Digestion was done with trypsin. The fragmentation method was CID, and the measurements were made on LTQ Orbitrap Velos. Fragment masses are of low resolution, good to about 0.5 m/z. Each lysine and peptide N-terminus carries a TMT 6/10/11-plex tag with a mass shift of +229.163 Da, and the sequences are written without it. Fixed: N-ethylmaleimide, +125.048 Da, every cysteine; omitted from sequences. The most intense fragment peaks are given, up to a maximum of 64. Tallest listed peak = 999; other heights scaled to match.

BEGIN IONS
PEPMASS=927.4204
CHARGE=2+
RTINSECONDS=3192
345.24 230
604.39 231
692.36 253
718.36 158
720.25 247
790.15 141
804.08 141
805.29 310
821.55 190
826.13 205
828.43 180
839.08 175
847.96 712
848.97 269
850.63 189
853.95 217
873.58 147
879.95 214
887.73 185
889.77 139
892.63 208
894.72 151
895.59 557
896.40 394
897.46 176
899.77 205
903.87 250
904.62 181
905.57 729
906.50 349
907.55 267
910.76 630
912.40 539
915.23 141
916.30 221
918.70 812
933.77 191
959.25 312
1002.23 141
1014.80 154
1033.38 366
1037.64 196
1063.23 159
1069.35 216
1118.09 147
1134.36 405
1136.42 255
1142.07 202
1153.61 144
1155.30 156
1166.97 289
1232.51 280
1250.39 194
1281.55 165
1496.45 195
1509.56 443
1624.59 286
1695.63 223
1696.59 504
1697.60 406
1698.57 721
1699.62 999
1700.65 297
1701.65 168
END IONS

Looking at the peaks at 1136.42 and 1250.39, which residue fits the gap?
For a gap of 113.97, the match is asparagine (N), with residue mass 114.04.

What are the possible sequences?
{"DCFTCSNCK": 0.99}

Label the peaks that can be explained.
- y2, 604.39
- y3, 718.36
- y4, 805.29
- y5, 1033.38
- y6, 1134.36
- y7, 1281.55
- y8, 1509.56
- b1, 345.24
- b3, 720.25
- b6, 1136.42
- b7, 1250.39
- b7-H2O, 1232.51
- a3, 692.36
- prec-H2O++, 918.70